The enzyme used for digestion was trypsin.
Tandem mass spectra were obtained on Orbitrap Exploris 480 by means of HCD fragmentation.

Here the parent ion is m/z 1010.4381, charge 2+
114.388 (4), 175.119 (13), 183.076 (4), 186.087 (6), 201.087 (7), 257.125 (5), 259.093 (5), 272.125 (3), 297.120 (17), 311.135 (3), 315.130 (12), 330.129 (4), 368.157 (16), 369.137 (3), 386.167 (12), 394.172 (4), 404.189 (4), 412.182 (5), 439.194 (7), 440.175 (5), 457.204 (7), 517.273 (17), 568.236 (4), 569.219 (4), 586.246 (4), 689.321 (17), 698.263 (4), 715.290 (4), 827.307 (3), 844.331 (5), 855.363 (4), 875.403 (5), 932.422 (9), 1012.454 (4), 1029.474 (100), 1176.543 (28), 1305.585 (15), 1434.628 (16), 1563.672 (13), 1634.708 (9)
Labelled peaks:
m/z 1029.474: y9
m/z 1176.543: y10
m/z 689.321: y6
m/z 297.120: b3-H2O
m/z 517.273: y4
m/z 1434.628: y12
m/z 368.157: b4-H2O
m/z 1305.585: y11
m/z 1563.672: y13
m/z 175.119: y1
m/z 386.167: b4
m/z 315.130: b3
m/z 932.422: y8
m/z 1634.708: y14
m/z 457.204: b5
m/z 201.087: b2
m/z 439.194: b5-H2O
m/z 186.087: internal-AN
m/z 257.125: internal-ANA
m/z 875.403: y7
m/z 259.093: internal-EE
m/z 440.175: b5-NH3
m/z 844.331: b8
m/z 1012.454: y9-NH3
m/z 715.290: b7
m/z 404.189: y3
m/z 183.076: b2-H2O
m/z 568.236: b6-H2O
m/z 586.246: b6
m/z 330.129: internal-AEE
m/z 569.219: b6-NH3
m/z 698.263: b7-NH3
m/z 369.137: b4-NH3
m/z 272.125: internal-AAE
m/z 827.307: b8-NH3
Ranked matches:
1) EANAAEEEFPGWGDLNDR	99%
PTMs: none | Chemical formula: C86H122N24O33 | Share of listed intensity explained: 95% | Bond coverage: 14 of 17 | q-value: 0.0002 | Measured neutral mass: 2018.862 Da | Order taken from the database: E1-A2, G13-D14, N16-D17